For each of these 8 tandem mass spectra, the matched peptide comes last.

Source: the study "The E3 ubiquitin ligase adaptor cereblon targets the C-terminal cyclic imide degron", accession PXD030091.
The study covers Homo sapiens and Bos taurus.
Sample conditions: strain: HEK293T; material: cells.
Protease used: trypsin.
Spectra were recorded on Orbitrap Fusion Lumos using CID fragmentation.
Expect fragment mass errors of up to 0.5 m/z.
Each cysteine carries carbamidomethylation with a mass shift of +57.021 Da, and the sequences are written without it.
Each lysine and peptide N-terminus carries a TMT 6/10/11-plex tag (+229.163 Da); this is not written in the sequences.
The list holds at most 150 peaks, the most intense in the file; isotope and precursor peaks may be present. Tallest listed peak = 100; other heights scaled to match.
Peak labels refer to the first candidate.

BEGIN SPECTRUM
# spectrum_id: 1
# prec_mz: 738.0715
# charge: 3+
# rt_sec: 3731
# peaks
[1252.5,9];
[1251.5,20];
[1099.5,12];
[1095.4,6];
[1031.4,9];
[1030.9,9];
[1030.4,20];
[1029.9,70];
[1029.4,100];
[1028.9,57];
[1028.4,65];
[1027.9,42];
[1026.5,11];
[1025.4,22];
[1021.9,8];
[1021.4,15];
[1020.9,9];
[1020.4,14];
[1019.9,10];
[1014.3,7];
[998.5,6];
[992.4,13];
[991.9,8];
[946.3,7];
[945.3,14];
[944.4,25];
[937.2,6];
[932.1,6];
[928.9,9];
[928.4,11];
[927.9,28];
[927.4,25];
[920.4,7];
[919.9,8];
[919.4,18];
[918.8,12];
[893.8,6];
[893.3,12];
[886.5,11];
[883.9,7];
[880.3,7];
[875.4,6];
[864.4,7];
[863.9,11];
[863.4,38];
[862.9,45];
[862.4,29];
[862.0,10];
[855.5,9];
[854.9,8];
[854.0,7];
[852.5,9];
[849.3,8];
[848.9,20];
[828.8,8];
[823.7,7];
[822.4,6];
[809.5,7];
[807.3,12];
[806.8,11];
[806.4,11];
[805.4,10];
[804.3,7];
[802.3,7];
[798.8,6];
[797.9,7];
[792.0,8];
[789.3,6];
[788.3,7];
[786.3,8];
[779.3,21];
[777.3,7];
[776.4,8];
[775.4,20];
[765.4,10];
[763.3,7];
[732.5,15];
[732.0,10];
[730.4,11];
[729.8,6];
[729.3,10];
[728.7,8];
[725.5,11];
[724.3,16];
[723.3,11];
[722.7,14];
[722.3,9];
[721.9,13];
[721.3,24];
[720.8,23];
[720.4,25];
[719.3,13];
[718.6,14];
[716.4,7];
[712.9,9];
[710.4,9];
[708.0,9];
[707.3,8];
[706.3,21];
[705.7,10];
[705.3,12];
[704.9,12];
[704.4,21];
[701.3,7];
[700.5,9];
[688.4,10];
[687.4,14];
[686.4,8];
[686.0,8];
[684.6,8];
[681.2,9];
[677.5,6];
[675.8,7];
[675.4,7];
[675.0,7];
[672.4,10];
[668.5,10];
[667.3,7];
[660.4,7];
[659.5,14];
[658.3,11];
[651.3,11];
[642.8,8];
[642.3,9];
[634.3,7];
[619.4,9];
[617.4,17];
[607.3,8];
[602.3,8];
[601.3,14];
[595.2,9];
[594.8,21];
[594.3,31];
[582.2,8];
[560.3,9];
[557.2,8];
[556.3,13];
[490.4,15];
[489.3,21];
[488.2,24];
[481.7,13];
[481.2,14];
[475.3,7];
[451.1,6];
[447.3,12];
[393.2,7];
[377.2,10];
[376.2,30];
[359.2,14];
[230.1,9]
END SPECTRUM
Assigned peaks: 376.2 = y1 | 489.3 = y2 | 617.4 = y3 | 704.4 = y4 | 775.4 = y5 | 1025.4 = y7 | 806.4 = y12^2 | 863.4 = y13^2 | 927.4 = y14^2 | 359.2 = b1 | 488.2 = b2 | 601.3 = b3 | 658.3 = b4 | 805.4 = b5 | 481.2 = b6^2 | 594.3 = b8^2 | 719.3 = b10^2 | 686.4 = y4-18 | 687.4 = y4-17 | 944.4 = b6-17 | 862.4 = b13^2 or y6 | 377.2 = y1 M+1 | 776.4 = y5 M+1 | 945.3 = b6-17 M+1 | 1026.5 = y7 M+1
Putative peptide: EELGFRPEYSASQLK (confident)

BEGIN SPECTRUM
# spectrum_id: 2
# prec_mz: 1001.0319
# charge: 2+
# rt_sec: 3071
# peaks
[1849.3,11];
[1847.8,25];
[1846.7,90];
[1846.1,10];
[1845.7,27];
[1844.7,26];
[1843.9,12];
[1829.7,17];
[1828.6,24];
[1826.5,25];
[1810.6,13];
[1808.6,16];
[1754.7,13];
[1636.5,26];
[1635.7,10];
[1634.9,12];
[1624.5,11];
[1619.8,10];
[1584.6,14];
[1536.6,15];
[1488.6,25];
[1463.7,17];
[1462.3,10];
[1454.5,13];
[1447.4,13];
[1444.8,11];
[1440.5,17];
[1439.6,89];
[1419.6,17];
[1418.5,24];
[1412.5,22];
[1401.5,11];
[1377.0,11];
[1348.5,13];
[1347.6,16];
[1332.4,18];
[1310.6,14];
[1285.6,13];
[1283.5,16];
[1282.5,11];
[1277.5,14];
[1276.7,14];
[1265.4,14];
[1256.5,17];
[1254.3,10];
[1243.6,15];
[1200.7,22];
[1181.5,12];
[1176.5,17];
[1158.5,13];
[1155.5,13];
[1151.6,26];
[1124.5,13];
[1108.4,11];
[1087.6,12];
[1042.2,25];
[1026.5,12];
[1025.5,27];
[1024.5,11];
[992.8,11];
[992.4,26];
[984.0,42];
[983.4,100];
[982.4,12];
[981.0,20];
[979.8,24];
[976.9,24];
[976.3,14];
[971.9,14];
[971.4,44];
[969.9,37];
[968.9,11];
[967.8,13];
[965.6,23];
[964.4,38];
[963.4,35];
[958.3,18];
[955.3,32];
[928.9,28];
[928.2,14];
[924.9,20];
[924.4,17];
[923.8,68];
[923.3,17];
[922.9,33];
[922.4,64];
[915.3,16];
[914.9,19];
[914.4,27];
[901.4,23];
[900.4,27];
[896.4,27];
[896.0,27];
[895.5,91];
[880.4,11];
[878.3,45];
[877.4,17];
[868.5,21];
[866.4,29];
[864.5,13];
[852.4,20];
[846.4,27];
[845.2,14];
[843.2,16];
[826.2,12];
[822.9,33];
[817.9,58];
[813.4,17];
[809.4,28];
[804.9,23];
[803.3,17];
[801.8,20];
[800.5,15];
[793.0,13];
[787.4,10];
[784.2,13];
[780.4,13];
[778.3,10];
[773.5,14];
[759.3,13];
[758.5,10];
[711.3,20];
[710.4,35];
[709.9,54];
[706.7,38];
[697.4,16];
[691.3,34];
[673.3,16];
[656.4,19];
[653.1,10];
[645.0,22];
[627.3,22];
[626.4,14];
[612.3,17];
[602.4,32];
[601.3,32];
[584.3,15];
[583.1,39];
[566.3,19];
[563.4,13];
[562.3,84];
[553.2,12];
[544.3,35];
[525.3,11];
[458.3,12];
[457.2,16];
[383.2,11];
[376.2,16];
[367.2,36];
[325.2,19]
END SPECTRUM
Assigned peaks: 376.2 = y1 | 562.3 = y2 | 691.3 = y3 | 976.3 = y5 | 1276.7 = y8 | 1347.6 = y9 | 1418.5 = y10 | 709.9 = y10^2 | 817.9 = y12^2 | 367.2 = b1 | 583.1 = b3 | 1025.5 = b8 | 1181.5 = b9 | 1310.6 = b10 | 1439.6 = b11 | 544.3 = y2-18 | 673.3 = y3-18 | 803.3 = y4-17 | 1158.5 = y7-17 | 563.4 = y2 M+1 | 584.3 = b3 M+1 | 1026.5 = b8 M+1 | 1277.5 = y8 M+1 | 1348.5 = y9 M+1 | 1419.6 = y10 M+1 | 1440.5 = b11 M+1
Putative peptide: HSEAATAQREEWK (confident)

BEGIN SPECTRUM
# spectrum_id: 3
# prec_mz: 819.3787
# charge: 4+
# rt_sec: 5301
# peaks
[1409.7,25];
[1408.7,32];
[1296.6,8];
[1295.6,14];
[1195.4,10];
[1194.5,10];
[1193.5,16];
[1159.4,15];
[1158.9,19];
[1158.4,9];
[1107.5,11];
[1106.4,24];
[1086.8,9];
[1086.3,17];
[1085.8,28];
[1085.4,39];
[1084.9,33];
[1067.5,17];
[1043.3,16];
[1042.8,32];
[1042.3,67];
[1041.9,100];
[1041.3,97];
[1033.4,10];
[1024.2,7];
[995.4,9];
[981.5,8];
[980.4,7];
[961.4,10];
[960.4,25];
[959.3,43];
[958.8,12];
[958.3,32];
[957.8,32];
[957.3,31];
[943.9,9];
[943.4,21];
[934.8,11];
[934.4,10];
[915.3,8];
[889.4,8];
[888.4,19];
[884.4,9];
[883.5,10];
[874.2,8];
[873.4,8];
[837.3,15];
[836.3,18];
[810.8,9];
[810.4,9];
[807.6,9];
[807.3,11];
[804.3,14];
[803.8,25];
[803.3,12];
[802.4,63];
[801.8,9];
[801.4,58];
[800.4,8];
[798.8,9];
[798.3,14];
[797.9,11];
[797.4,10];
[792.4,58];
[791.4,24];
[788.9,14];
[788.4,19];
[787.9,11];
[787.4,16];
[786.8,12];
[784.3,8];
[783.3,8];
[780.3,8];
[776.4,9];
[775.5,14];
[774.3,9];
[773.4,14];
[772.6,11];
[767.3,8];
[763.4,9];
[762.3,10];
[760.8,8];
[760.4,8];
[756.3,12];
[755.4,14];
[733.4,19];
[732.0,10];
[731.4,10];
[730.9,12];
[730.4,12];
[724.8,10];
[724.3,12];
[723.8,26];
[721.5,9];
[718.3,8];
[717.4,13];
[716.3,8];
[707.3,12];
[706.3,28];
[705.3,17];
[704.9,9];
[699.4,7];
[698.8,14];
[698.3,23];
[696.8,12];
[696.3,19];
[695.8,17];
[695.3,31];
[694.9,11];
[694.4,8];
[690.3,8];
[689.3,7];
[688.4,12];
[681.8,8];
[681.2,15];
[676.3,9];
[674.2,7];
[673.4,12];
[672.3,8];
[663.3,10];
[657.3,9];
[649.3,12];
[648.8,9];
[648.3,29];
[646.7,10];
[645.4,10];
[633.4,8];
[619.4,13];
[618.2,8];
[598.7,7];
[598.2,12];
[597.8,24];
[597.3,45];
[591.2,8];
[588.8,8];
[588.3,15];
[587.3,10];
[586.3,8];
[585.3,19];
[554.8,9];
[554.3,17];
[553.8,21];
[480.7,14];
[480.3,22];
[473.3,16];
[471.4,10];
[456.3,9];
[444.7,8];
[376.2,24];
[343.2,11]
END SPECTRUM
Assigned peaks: 648.3 = y5 | 836.3 = y7 | 695.3 = y12^2 | 873.4 = y16^2 | 957.8 = y18^2 | 1041.9 = y20^2 | 1085.4 = y21^2 | 471.4 = b3 | 585.3 = b4 | 716.3 = b5 | 773.4 = b6 | 888.4 = b7 | 444.7 = b7^2 | 959.3 = b8 | 1106.4 = b9 | 1193.5 = b10 | 915.3 = b17^2 | 586.3 = b4 M+1 | 774.3 = b6 M+1 | 889.4 = b7 M+1 | 960.4 = b8 M+1 | 1107.5 = b9 M+1 | 1194.5 = b10 M+1
Putative peptide: GAINMGDAFSPAPAGNQGPPPMMGMNMNNR (confident)

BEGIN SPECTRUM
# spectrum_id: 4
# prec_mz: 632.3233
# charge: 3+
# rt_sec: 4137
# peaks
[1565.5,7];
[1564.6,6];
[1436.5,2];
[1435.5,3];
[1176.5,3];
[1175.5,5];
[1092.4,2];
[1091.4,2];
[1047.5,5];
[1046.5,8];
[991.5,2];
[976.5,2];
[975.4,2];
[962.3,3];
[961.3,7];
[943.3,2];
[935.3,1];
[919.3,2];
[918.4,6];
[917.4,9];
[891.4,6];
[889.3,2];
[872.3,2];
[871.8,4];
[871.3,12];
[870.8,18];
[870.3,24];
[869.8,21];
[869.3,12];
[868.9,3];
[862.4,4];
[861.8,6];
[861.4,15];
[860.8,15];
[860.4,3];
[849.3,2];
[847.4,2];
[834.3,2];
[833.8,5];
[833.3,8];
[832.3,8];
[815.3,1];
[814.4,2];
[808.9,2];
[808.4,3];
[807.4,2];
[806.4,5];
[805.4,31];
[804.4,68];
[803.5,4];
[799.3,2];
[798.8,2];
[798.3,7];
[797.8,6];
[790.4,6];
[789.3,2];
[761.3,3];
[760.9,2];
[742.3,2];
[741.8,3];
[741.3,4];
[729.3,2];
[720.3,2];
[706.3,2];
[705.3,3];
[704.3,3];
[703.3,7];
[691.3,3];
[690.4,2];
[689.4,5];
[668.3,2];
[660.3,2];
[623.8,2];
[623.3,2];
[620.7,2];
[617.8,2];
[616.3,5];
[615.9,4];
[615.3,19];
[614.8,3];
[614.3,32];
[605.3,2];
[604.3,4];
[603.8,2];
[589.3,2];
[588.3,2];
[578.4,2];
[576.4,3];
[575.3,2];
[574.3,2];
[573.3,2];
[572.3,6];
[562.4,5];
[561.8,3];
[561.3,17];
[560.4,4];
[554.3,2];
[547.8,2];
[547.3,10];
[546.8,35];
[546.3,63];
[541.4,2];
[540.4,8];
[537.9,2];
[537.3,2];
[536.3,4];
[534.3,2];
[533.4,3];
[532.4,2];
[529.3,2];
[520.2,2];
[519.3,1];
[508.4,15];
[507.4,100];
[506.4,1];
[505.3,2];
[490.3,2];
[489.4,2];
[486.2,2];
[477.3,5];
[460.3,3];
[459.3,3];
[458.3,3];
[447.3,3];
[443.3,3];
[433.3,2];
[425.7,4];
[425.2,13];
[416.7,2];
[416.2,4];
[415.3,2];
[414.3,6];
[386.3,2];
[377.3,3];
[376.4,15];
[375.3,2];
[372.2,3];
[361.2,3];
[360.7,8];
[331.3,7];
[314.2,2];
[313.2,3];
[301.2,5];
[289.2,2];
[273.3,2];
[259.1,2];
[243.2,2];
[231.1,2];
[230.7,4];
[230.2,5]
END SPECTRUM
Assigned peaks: 331.3 = y2 | 460.3 = y3 | 425.2 = y6^2 | 1091.4 = y8 | 546.3 = y8^2 | 741.3 = y12^2 | 797.8 = y13^2 | 301.2 = b1 | 414.3 = b2 | 561.3 = b3 | 689.4 = b5 | 804.4 = b6 | 917.4 = b7 | 1046.5 = b8 | 1175.5 = b9 | 1435.5 = b11 | 1564.6 = b12 | 861.4 = b13^2 | 614.3 = b4-18 | 533.4 = a3 | 415.3 = b2 M+1 | 690.4 = b5 M+1 | 805.4 = b6 M+1 | 918.4 = b7 M+1 | 1047.5 = b8 M+1 | 1092.4 = y8 M+1 | 1176.5 = b9 M+1 | 1436.5 = b11 M+1 | 1565.5 = b12 M+1
Putative peptide: ALFAGDIEEMEERR (confident)

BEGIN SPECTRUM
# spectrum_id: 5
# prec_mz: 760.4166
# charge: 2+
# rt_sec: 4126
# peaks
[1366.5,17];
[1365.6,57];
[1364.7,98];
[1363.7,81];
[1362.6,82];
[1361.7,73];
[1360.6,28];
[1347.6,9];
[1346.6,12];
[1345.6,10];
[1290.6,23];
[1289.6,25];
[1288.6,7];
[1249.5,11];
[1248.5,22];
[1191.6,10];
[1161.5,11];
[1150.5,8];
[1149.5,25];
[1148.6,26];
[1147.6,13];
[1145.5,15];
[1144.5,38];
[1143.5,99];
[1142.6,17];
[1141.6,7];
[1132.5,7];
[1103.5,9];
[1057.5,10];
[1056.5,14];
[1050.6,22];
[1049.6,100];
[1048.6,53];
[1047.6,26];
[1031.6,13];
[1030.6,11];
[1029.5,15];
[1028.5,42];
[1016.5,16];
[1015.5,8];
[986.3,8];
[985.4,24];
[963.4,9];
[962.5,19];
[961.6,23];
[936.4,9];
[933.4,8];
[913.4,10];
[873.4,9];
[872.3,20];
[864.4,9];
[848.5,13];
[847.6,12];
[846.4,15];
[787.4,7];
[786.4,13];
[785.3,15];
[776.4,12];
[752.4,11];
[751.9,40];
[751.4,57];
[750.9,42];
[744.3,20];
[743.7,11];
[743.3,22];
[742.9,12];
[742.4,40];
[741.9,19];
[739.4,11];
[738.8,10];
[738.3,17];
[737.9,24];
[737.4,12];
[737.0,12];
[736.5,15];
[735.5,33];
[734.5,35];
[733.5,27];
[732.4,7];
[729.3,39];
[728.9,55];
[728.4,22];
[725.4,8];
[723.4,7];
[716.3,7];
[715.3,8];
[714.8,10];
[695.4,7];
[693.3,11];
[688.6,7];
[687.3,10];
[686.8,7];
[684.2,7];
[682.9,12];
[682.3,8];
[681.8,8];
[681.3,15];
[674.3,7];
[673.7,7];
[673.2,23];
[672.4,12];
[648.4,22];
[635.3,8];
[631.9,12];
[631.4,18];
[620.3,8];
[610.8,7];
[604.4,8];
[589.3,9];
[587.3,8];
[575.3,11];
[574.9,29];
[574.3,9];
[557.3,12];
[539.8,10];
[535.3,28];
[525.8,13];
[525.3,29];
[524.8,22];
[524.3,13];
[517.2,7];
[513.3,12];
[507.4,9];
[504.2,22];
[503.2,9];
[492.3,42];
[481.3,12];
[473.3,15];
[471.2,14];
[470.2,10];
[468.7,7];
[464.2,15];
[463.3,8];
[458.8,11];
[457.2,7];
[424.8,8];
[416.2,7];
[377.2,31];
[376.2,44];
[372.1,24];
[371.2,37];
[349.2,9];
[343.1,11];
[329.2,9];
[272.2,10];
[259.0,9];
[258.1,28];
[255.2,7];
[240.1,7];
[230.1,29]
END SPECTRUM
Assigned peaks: 272.2 = y2 | 371.2 = y3 | 513.3 = y5 | 872.3 = y8 | 985.4 = y9 | 1056.5 = y10 | 1143.5 = y11 | 464.2 = b2 | 535.3 = b3 | 648.4 = b4 | 776.4 = b5 | 936.4 = b6 | 1248.5 = b10 | 1345.6 = b11 | 255.2 = y2-17 | 517.2 = b3-18 | 1132.5 = b9-17 | 349.2 = a1 | 507.4 = a3 | 620.3 = a4 | 751.4 = precursor-18^2 | 873.4 = y8 M+1 | 986.3 = y9 M+1 | 1057.5 = y10 M+1 | 1144.5 = y11 M+1 | 1249.5 = b10 M+1
Putative peptide: FSAIQCAAAVPR (fairly confident)

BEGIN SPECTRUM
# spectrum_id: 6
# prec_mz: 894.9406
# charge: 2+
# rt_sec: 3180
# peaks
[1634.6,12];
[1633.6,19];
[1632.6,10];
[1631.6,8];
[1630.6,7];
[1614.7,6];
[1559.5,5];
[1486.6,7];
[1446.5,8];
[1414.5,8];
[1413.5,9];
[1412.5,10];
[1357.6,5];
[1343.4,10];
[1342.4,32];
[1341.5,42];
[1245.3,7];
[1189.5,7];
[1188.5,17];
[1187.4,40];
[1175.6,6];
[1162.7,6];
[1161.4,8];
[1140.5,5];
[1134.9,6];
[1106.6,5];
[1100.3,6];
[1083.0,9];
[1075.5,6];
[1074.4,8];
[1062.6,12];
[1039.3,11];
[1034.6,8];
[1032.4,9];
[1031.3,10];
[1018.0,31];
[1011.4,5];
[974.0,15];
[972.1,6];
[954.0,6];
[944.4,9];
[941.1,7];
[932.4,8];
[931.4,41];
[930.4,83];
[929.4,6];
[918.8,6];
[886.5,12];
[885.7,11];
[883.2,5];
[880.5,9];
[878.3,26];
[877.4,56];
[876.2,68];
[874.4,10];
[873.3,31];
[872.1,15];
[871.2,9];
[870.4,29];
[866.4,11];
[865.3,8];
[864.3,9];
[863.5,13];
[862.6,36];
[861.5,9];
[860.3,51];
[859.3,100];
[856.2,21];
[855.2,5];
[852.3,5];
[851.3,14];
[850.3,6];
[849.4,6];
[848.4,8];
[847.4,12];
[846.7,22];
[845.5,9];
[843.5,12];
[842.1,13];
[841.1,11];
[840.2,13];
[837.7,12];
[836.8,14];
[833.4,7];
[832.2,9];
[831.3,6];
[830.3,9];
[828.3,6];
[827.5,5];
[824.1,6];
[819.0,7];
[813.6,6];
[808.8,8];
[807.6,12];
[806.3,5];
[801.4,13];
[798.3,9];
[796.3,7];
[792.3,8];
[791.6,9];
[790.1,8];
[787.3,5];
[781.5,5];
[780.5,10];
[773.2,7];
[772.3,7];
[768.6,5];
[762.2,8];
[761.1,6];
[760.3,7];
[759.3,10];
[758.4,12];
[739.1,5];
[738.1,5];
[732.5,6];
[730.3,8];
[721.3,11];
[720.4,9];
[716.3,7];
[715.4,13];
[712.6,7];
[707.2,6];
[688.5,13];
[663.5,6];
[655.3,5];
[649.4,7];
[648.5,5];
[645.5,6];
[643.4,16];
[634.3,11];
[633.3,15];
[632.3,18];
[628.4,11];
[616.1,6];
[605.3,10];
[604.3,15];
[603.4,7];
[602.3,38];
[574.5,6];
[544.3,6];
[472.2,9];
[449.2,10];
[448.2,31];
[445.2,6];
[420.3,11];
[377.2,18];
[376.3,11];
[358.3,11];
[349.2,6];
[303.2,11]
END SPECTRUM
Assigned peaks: 303.2 = y2 | 715.4 = y6 | 772.3 = y7 | 859.3 = y8 | 1031.3 = y10 | 1187.4 = y12 | 1341.5 = y14 | 1412.5 = y15 | 377.2 = b1 | 448.2 = b2 | 602.3 = b4 | 758.4 = b6 | 930.4 = b8 | 1357.6 = b13 | 1486.6 = b14 | 1614.7 = b15 | 349.2 = a1 | 420.3 = a2 | 787.3 = a7 | 449.2 = b2 M+1 | 603.4 = b4 M+1 | 716.3 = y6 M+1 | 860.3 = y8 M+1 | 931.4 = b8 M+1 | 1188.5 = y12 M+1 | 1342.4 = y14 M+1 | 1413.5 = y15 M+1
Putative peptide: FAPGGVGDSGPGEEQR (confident)

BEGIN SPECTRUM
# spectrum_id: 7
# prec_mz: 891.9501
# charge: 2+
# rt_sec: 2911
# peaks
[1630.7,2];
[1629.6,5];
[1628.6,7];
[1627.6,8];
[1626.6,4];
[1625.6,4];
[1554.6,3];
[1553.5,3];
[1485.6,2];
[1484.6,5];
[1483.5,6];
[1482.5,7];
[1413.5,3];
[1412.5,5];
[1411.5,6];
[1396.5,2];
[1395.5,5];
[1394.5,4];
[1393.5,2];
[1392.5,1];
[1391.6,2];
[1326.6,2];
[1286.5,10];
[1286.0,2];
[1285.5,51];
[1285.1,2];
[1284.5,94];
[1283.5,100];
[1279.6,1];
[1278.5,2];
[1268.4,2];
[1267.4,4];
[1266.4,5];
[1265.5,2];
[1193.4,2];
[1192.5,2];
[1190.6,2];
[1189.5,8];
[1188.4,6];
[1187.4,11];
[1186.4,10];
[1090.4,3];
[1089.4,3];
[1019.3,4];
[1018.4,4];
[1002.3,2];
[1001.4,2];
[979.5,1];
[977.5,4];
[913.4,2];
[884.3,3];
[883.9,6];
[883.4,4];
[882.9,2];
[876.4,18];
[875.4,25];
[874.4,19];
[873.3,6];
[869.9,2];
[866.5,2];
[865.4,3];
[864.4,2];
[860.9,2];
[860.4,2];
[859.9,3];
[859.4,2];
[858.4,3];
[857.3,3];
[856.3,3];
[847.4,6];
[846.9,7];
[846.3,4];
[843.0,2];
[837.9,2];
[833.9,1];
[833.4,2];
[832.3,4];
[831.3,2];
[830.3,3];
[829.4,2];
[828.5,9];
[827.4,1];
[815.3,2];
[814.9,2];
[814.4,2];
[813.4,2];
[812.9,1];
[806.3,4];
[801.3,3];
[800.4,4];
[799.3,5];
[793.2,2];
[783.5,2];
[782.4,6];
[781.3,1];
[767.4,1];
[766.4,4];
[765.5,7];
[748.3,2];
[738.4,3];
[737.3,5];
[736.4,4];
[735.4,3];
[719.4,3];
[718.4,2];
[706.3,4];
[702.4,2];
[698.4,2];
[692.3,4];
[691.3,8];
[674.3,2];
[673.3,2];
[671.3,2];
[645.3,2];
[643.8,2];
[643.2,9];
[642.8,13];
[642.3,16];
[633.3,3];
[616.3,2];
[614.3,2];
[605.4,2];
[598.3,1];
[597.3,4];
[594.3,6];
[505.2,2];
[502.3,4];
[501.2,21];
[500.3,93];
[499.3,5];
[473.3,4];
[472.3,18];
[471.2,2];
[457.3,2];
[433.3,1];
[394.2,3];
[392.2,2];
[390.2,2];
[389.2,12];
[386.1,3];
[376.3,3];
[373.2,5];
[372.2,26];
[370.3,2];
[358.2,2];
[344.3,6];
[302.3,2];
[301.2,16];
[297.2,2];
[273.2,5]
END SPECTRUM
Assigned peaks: 392.2 = y3 | 505.2 = y4 | 633.3 = y5 | 1018.4 = y8 | 1089.4 = y9 | 1186.4 = y10 | 1283.5 = y11 | 642.3 = y11^2 | 706.3 = y12^2 | 301.2 = b1 | 372.2 = b2 | 500.3 = b3 | 597.3 = b4 | 765.5 = b6 | 873.3 = y7-17 | 1001.4 = y8-17 | 875.4 = b7-18 | 273.2 = a1 | 344.3 = a2 | 472.3 = a3 | 737.3 = a6 | 373.2 = b2 M+1 | 501.2 = b3 M+1 | 598.3 = b4 M+1 | 766.4 = b6 M+1 | 1090.4 = y9 M+1 | 1284.5 = y11 M+1
Putative peptide: AAQPPAQPCQLCGR (confident)

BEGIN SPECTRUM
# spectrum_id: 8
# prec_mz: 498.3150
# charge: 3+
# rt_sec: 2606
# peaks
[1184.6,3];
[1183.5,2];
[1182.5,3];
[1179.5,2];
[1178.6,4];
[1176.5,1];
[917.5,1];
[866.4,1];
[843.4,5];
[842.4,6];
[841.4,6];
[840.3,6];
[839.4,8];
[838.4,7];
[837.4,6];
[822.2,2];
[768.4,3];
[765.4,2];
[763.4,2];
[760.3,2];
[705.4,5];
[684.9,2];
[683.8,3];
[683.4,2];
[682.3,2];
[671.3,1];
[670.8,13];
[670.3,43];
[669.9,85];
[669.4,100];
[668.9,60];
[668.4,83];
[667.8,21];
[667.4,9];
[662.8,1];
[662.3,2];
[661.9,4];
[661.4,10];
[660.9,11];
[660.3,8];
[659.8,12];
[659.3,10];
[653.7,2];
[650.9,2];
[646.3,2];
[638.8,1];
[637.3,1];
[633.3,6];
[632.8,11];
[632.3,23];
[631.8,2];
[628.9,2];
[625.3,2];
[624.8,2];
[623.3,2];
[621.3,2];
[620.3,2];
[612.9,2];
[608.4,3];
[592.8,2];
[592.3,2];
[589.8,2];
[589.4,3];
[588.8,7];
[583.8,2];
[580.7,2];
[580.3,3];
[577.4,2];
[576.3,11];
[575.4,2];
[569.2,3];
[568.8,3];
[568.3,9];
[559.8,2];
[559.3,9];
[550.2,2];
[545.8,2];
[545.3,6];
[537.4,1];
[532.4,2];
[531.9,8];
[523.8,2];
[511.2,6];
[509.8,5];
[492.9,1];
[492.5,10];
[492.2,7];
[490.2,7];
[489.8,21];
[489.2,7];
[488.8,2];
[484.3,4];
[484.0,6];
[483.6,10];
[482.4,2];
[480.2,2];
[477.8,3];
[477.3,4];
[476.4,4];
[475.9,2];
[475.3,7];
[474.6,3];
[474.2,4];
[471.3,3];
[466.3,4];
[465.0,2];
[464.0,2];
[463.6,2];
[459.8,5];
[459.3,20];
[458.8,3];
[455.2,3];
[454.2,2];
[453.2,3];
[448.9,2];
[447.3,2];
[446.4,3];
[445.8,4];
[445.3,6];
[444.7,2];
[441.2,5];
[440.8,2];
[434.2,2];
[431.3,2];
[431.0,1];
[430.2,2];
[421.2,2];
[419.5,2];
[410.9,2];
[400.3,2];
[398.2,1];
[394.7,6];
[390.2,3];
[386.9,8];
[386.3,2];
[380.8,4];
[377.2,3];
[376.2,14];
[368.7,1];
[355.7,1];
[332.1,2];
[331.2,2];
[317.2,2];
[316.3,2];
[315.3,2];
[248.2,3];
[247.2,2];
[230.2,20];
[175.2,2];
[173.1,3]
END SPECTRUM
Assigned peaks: 376.2 = y1 | 475.3 = y2 | 576.3 = y3 | 705.4 = y4 | 531.9 = y5^2 | 459.3 = b4^2 | 559.3 = b6^2 or y3-17 | 492.5 = precursor-18^3 | 377.2 = y1 M+1 | 577.4 = y3 M+1
Putative peptide: SNKETVK (fairly confident)